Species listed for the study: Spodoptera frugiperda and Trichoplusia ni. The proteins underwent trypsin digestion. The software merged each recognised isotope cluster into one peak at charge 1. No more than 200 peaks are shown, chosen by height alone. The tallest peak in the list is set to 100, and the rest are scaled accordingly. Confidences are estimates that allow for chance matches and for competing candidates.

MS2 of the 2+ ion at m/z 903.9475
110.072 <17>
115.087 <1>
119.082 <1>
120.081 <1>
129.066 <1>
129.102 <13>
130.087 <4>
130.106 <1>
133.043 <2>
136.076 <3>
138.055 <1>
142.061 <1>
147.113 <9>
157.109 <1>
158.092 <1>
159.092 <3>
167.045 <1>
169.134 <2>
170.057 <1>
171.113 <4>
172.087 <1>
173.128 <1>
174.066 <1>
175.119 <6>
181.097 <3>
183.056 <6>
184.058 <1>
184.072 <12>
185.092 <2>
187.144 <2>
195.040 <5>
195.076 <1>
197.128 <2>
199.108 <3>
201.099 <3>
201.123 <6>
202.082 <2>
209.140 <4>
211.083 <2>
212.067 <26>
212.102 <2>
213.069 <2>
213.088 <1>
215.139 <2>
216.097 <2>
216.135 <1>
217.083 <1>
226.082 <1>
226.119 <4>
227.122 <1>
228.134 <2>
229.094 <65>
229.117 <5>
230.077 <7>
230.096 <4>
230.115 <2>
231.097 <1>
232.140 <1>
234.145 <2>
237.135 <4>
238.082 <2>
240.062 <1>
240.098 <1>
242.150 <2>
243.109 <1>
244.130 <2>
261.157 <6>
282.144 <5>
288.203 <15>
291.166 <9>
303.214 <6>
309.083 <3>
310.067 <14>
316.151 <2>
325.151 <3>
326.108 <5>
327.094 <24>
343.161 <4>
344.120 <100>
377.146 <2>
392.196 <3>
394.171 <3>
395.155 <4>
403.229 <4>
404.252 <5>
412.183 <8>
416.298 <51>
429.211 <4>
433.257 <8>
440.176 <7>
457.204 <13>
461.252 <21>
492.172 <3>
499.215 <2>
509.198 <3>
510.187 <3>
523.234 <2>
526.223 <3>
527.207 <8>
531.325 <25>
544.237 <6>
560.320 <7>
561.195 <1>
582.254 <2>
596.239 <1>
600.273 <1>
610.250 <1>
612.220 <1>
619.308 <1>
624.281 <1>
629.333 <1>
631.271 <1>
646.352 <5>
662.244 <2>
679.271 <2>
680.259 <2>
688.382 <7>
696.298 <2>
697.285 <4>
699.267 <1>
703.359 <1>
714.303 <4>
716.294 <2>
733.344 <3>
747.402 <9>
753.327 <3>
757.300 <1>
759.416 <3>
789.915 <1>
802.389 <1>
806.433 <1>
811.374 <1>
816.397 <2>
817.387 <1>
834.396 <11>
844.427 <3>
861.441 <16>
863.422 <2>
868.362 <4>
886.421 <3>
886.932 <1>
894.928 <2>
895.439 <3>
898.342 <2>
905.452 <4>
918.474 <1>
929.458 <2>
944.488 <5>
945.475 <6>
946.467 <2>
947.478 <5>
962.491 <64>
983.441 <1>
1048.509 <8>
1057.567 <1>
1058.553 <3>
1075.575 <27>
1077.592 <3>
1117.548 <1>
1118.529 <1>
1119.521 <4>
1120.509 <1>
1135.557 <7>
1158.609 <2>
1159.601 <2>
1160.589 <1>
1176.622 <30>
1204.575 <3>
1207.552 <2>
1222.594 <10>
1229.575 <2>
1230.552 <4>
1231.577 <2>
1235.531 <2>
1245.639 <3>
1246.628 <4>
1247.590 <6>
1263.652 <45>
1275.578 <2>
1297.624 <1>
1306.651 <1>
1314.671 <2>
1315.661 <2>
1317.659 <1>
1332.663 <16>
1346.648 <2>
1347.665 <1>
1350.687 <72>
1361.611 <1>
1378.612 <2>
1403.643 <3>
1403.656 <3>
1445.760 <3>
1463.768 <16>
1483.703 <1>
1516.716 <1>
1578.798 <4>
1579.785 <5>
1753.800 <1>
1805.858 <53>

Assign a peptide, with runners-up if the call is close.
NNDLSSTITNTDDLRK
Confidence: 99%

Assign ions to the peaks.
{"129.102": "y(1)-H2O", "130.087": "y(1)-NH3", "130.106": "y(1)-H2O iso1", "147.113": "y(1)", "173.128": "int(LS-CO)", "187.144": "int(TI-CO)", "197.128": "int(TI-H2O)", "201.099": "a(2)", "201.123": "int(LS)", "202.082": "int(ND-CO)", "211.083": "b(2)-H2O", "212.067": "b(2)-NH3", "213.069": "b(2)-NH3 iso1", "215.139": "int(TI)", "216.097": "int(TN)", "217.083": "int(TD)", "229.094": "b(2)", "229.117": "int(DL)", "230.077": "int(ND)", "230.096": "b(2) iso1", "231.097": "b(2) iso2", "303.214": "y(2)", "316.151": "int(DLS)", "326.108": "b(3)-H2O", "327.094": "b(3)-NH3", "343.161": "int(NDL)", "344.120": "b(3)", "416.298": "y(3)", "429.211": "a(4)", "440.176": "b(4)-NH3", "457.204": "b(4)", "526.223": "b(5)-H2O", "527.207": "b(5)-NH3", "531.325": "y(4)", "544.237": "b(5)", "631.271": "b(6)", "646.352": "y(5)", "714.303": "b(7)-H2O", "747.402": "y(6)", "861.441": "y(7)", "895.439": "parent-NH3(2+)", "944.488": "y(8)-H2O", "962.491": "y(8)", "1057.567": "y(9)-H2O", "1058.553": "y(9)-NH3", "1075.575": "y(9)", "1158.609": "y(10)-H2O", "1159.601": "y(10)-NH3", "1176.622": "y(10)", "1245.639": "y(11)-H2O", "1246.628": "y(11)-NH3", "1263.652": "y(11)", "1350.687": "y(12)", "1445.760": "y(13)-H2O", "1463.768": "y(13)", "1578.798": "y(14)"}

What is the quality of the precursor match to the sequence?
Calc. m/z 903.9450, error +2.7 ppm.